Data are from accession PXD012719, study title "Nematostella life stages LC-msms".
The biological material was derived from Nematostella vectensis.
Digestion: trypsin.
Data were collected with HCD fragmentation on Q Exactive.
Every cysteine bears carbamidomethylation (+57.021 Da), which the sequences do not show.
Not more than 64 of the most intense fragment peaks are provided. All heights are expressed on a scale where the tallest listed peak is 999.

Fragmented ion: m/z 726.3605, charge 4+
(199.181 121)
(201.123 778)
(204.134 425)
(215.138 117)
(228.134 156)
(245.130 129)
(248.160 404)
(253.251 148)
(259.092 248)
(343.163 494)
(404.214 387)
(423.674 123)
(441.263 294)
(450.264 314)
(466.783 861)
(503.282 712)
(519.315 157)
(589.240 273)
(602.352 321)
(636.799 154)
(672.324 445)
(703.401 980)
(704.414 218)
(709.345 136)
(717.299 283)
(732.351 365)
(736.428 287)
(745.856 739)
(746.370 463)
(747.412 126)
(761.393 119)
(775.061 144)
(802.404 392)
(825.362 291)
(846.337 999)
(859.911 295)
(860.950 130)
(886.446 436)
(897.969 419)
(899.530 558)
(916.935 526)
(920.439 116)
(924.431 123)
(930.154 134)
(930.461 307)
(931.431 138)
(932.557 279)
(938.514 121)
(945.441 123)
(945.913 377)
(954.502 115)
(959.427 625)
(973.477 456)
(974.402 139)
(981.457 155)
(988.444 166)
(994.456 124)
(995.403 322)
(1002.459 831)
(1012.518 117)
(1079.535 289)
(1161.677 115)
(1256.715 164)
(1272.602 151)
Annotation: none
Proposed peptide: not identified
Precursor neutral mass: 2901.413 Da